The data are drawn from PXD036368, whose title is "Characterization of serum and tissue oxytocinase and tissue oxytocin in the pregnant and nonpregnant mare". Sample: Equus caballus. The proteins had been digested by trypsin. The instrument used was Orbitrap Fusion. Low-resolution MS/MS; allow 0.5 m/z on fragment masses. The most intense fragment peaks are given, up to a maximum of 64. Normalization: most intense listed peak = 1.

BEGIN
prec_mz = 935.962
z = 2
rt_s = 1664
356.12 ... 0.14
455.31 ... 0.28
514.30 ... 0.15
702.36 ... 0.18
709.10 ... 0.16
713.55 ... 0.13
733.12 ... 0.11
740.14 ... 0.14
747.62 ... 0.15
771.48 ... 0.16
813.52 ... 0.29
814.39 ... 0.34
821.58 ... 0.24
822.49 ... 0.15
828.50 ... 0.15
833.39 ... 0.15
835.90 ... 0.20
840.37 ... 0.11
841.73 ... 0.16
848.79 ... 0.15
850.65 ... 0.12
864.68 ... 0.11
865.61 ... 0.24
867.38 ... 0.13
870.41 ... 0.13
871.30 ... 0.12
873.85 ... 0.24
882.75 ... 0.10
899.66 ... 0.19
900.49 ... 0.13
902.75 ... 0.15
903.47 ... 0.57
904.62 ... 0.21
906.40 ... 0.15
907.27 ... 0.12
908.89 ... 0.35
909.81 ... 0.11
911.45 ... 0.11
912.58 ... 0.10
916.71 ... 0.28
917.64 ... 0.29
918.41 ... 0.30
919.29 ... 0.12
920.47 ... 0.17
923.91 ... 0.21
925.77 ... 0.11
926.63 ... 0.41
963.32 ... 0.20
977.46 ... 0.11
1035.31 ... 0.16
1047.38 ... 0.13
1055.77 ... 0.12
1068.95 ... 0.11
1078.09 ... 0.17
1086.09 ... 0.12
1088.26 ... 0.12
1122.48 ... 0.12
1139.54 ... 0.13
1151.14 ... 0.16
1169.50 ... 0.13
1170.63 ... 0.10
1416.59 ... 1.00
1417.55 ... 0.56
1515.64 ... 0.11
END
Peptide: VQQVPENINFPAEEEK
Assignment confidence: high
Elemental formula: C82H127N21O29
Intensity explained: 26%
Bonds covered: 4 of 15
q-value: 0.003
Source protein: Isoleucine--tRNA ligase, cytoplasmic (IARS1, A0A5F5PJ23)
Position in protein: 195-210
Organism: Equus caballus
Stretches of unproven order: V1-Q3, P5-I8, N9-F10, P11-K16
Peaks accounted for: y6 702.36, y8 963.32, y12 1416.59, y12^2 709.10, y13 1515.64, b3 356.12, b4 455.31, b10 1169.50, precursor-H2O^2 926.63, b10+i 1170.63, y12+i 1417.55